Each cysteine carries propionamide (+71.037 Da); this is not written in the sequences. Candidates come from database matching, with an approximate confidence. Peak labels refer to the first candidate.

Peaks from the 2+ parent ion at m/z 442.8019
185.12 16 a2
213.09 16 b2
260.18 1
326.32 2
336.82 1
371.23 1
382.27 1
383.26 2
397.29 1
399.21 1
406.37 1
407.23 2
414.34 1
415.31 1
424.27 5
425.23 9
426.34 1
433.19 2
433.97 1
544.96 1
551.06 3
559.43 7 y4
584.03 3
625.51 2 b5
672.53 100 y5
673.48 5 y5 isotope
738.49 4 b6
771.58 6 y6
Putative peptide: IVLWLLK
Posterior probability: 0.99
Molecular formula: C46H77N9O8
Intensity explained: 79%
Cleavages seen: 5 of 6
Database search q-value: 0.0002
Observed mass: 883.589 Da
Order not fixed by the main ion series: W4-L5

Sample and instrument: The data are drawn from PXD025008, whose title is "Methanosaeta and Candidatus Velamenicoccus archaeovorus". Metaproteomics of a methanogenic limonene-degrading enrichment culture containing Methanosaeta and the Omnitrophica (OP3) epibiont Candidatus Velamenicoccus archaeovorus, to study its predatory metabolism. Two replicate cultures were split by differential centrifugation into three cell fractions (10kS cells, 100S aggregates, 100S cells), each separated by SDS-PAGE into 10 gel slices. The proteins had been digested by trypsin. MS/MS on LTQ Orbitrap Velos, fragmentation by CID. MS2 resolution: low (0.5 m/z tolerance).